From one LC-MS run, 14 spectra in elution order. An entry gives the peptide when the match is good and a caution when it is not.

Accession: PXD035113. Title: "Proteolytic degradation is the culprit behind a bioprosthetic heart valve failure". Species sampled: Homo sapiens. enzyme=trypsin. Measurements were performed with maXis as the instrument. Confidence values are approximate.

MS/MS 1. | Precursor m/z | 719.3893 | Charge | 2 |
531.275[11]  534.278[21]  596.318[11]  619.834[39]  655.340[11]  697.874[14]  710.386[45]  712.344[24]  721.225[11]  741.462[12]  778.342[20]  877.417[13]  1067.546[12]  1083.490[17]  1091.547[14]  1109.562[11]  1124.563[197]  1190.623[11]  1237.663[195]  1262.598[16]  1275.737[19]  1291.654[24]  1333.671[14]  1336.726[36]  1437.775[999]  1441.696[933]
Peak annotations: 534.28 [y9++], 710.39 [prec-H2O++], 1067.55 [y9], 1091.55 [b10], 1124.56 [y10], 1190.62 [b11], 1237.66 [y11], 1291.65 [b12], 1336.73 [y12], 1437.78 [prec]
Possible sequences:
- TVIGPDGH[Carbamidomethyl]KEVTK (outside chance)
- TVIGPDGHK[Carbamidomethyl]EVTK (outside chance)
- TVIGPD[Carbamidomethyl]GHKEVTK (outside chance)
- TVIGPDGHKE[Carbamidomethyl]VTK (outside chance)
Same sequence; the site is what is uncertain.

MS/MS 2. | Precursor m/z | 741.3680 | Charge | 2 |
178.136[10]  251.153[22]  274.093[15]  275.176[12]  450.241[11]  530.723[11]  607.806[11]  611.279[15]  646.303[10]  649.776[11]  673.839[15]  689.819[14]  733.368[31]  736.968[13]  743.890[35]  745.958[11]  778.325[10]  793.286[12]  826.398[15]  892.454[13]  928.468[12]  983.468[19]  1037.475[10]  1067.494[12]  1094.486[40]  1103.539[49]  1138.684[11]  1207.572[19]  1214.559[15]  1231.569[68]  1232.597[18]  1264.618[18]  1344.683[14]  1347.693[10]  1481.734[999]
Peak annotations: 251.15 [b2], 275.18 [y3], 450.24 [b4], 778.33 [b7-NH3], 1094.49 [b10], 1103.54 [y11], 1207.57 [b11], 1214.56 [y12-NH3], 1264.62 [b12], 1344.68 [y13], 1481.73 [prec]
Possible sequences:
- HIQAGQC[Carbamidomethyl]GNQIGAK (probable)

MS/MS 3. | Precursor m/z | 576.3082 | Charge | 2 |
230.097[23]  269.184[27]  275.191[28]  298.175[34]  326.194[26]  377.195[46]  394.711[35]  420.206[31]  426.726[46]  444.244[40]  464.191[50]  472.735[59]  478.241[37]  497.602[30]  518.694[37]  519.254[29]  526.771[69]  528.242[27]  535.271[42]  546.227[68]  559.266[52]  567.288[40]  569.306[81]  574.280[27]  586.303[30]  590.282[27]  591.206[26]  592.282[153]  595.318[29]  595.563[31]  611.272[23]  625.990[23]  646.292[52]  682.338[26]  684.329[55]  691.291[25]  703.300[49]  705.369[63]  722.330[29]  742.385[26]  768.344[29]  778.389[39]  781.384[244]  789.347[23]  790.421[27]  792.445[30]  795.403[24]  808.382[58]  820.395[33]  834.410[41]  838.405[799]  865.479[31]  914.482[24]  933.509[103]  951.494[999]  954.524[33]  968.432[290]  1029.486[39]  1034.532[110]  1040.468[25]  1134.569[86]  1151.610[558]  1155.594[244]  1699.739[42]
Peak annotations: 444.24 [b9-H2O++], 569.31 [y5], 684.33 [y6], 781.38 [y7], 820.40 [y8-H2O], 838.41 [y8], 951.49 [y9], 1034.53 [b10], 1151.61 [prec]
Possible sequences:
- TVIGPDGHKEV (secure)

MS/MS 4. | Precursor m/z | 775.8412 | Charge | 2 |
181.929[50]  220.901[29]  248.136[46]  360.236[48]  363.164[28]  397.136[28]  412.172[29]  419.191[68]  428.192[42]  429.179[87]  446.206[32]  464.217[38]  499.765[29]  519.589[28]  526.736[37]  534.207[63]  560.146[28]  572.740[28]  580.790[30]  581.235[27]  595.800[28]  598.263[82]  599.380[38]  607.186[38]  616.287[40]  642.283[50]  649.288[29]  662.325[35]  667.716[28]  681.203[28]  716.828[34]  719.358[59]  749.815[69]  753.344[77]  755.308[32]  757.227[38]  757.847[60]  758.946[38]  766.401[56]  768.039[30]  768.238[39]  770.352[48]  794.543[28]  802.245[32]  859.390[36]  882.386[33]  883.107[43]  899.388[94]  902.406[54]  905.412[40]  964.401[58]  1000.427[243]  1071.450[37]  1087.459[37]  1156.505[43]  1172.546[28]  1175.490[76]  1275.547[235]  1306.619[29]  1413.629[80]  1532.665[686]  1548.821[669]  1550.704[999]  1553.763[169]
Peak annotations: 248.14 [a2], 446.21 [b4-H2O], 464.22 [b4], 649.29 [y6], 899.39 [y8], 902.41 [b8], 1000.43 [y9], 1087.46 [y10], 1156.51 [y11-H2O], 1172.55 [b10], 1275.55 [y12], 1413.63 [b13-H2O]
Possible sequences:
- QFTSSTSYNRGDST (favoured)

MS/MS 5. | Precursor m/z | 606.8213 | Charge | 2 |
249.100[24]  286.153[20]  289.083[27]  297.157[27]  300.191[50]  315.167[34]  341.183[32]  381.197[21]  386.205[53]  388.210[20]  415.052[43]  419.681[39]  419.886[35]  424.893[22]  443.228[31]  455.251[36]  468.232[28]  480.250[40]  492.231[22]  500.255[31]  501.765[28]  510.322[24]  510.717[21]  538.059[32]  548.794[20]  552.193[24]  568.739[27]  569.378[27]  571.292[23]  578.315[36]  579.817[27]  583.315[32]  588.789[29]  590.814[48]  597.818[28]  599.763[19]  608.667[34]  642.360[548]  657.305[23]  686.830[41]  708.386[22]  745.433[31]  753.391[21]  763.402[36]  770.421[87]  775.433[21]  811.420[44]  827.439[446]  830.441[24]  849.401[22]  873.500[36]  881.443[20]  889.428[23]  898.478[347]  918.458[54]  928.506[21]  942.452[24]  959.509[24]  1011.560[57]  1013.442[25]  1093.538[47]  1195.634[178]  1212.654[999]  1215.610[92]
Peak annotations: 286.15 [y2-H2O], 297.16 [internal KGE-H2O], 315.17 [internal KGE], 386.21 [b4], 443.23 [b5], 455.25 [b10++], 571.29 [b6], 597.82 [prec-H2O++], 642.36 [y6], 753.39 [y7-NH3], 770.42 [y7], 827.44 [y8]
Possible sequences:
- AKGEGQLGPAER (outside chance)

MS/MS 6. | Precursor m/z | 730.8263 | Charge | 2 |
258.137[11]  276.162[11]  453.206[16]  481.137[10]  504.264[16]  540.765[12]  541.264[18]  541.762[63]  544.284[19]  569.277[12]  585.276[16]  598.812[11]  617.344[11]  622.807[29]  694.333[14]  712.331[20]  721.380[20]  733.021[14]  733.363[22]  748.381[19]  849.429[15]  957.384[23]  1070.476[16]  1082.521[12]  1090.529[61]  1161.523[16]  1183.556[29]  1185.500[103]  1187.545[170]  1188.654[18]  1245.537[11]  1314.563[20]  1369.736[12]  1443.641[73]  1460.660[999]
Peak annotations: 504.26 [y4], 957.38 [b7], 1070.48 [b8], 1185.50 [b9], 1314.56 [b10]
Possible sequences:
- RGQYC[Carbamidomethyl]YELDEK (favoured)

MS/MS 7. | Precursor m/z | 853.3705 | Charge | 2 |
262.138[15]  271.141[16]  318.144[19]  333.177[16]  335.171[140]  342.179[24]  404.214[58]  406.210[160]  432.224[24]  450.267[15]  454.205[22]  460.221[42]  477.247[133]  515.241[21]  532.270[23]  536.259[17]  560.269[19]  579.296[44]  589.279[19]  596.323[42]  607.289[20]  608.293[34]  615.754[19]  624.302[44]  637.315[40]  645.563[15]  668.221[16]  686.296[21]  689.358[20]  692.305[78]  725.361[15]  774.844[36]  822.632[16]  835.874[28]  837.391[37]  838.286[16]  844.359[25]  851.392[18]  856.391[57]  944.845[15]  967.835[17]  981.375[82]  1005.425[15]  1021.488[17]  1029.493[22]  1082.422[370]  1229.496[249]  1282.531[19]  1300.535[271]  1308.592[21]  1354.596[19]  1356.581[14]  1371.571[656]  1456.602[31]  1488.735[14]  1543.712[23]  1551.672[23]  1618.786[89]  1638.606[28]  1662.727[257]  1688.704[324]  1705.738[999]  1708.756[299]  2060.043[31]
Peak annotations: 262.14 [y2], 271.14 [internal QAA], 318.14 [b2-NH3], 333.18 [y3], 335.17 [b2], 404.21 [y4], 406.21 [b3], 460.22 [b4-NH3], 477.25 [b4], 515.24 [y5-NH3], 532.27 [y5], 607.29 [b5-NH3], 686.30 [y12++], 692.31 [y6], 725.36 [b6], 837.39 [b7-NH3], 844.36 [prec-H2O++], 981.38 [y8], 1082.42 [y9], 1229.50 [y10], 1282.53 [y11-H2O], 1300.54 [y11], 1371.57 [y12], 1705.74 [prec]
Possible sequences:
- YK[Carbamyl]AAFTEC[Carbamidomethyl]C[Carbamidomethyl]QAADK (favoured)
- [Carbamyl]-YKAAFTEC[Carbamidomethyl]C[Carbamidomethyl]QAADK (outside chance)
Same sequence; the site is what is uncertain.

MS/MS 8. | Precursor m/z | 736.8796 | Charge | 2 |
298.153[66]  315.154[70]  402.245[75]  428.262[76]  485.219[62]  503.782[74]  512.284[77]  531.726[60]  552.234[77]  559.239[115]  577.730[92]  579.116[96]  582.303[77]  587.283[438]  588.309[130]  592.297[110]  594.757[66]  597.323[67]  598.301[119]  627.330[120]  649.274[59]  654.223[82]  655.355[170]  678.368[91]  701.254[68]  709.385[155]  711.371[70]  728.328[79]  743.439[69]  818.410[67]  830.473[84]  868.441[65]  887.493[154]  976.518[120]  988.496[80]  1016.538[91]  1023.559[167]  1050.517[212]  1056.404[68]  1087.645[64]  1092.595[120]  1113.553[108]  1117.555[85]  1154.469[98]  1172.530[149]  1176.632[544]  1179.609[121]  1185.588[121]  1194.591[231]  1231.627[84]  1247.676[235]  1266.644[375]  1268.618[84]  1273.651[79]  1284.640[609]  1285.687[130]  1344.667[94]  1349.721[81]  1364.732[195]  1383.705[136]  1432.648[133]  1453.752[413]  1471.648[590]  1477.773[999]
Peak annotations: 512.28 [b10++], 592.30 [b11++], 655.36 [b6], 818.41 [y8], 1023.56 [b10], 1273.65 [y12], 1284.64 [b12], 1383.71 [b13]
Possible sequences:
- AQEGLRPGTLC[Carbamidomethyl]TVA (favoured)

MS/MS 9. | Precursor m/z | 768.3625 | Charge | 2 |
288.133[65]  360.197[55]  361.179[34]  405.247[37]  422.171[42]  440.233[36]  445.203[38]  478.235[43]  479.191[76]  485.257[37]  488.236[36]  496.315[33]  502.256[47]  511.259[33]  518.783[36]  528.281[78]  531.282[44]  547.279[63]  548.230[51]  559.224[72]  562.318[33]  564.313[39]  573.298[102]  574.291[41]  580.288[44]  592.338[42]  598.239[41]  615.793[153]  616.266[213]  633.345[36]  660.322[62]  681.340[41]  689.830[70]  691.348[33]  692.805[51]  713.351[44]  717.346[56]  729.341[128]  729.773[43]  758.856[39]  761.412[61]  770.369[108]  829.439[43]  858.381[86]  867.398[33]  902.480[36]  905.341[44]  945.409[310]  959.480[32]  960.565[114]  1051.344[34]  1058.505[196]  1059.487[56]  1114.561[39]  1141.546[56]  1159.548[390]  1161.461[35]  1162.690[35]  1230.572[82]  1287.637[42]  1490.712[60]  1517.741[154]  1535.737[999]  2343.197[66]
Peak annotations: 288.13 [b3-H2O], 422.17 [y3], 478.24 [b5], 573.30 [b6-H2O], 598.24 [y4-H2O], 615.79 [y10++], 660.32 [b7-H2O], 729.34 [y5], 858.38 [y6], 945.41 [y7], 1058.51 [y8], 1114.56 [b10], 1141.55 [y9-H2O], 1159.55 [y9], 1230.57 [y10]
Possible sequences:
- GTFATLSELH[Carbamidomethyl]C[Carbamidomethyl]DK (favoured)

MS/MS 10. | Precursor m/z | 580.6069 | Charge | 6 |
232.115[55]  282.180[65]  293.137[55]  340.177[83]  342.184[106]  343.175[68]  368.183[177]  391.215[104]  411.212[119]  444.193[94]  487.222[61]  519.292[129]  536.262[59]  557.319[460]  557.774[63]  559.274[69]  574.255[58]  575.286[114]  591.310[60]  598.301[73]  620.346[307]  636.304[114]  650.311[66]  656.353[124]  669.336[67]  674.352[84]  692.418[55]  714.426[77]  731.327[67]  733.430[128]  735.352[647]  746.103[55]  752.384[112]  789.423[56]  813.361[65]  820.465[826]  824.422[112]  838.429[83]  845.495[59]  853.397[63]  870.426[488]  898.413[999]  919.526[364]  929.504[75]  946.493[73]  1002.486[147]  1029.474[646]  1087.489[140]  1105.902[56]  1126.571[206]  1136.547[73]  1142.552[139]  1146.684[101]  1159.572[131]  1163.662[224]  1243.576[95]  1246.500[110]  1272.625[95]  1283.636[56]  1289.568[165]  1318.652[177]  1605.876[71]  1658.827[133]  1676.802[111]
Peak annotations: 282.18 [internal PIA], 368.18 [b7++], 391.22 [b3], 557.32 [y5], 559.27 [y15+++], 636.30 [b11++], 650.31 [y17+++], 735.35 [b7], 752.38 [y13++], 870.43 [a8], 898.41 [b8], 946.49 [y8], 1029.47 [b9], 1142.55 [b10], 1318.65 [y11]
Possible sequences:
- RPHETGGYMLEC[Carbamidomethyl]VC[Carbamidomethyl]LGN[Deamidated]GKGEWTC[Carbamidomethyl]KPIAEK (probable)

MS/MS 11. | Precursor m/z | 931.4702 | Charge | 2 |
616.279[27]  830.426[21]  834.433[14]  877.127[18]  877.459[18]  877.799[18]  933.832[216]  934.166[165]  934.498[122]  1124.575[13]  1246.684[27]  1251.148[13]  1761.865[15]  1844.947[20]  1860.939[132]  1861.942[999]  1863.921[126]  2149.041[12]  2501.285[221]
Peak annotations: 616.28 [b6], 1246.68 [y11], 1861.94 [prec]
Possible sequences:
- VTGWGN[Deamidated]LKETWTANVGK (uncertain)

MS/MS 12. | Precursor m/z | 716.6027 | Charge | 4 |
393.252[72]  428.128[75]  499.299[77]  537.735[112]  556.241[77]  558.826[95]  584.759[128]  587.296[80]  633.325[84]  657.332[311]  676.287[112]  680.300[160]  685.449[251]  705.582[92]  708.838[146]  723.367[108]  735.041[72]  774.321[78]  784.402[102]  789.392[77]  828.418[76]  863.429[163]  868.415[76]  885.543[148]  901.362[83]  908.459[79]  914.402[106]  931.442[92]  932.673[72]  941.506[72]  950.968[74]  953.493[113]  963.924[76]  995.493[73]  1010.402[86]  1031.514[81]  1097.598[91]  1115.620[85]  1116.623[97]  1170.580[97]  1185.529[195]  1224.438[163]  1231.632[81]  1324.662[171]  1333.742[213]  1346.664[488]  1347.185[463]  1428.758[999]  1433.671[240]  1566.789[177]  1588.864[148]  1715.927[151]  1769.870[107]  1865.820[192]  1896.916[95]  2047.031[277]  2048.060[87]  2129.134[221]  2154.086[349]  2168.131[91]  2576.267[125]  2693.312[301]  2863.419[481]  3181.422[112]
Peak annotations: 584.76 [b12-NH3++], 680.30 [b7-NH3], 784.40 [y6], 868.42 [y7-NH3], 1031.51 [b20-H2O++], 1097.60 [y9], 1185.53 [b12], 1346.66 [y24++], 1428.76 [y12], 2576.27 [b24], 2863.42 [prec]
Possible sequences:
- GNPGSHFC[Carbamidomethyl]GGTLIHPSFVLTAAH[Carbamidomethyl]C[Carbamidomethyl]LR (outside chance)

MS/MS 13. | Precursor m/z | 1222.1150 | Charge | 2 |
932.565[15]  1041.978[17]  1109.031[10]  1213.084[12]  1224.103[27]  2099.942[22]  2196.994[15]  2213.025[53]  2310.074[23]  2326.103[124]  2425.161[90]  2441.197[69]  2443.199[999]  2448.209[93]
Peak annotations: 932.57 [y8], 1041.98 [b17-NH3++], 1213.08 [prec-H2O++], 2099.94 [b17], 2213.03 [b18], 2326.10 [b19], 2443.20 [prec]
Possible sequences:
- QNC[Carbamidomethyl]ELFEQLGEYKFQNALLV (uncertain)

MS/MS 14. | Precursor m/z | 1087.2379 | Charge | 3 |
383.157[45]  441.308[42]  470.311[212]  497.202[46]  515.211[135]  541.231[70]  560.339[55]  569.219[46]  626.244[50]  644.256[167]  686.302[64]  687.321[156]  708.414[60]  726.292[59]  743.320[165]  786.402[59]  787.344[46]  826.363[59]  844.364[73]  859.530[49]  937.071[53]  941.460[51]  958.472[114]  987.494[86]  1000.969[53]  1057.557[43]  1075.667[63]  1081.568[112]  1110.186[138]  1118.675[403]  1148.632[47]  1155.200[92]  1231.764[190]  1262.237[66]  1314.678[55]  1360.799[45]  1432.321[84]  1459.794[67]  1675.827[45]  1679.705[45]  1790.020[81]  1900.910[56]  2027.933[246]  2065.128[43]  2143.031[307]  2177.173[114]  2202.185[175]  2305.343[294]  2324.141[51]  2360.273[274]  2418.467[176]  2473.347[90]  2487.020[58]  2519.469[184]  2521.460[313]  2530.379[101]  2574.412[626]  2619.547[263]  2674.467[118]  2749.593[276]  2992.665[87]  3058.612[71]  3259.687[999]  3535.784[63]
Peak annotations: 569.22 [b5-H2O], 686.30 [b6], 726.29 [b7-NH3], 743.32 [b7], 859.53 [y8]
Possible sequences:
- VQDDEVGDGTTSVTVLAAELLREAESLIAKK selected as M+2 (uncertain)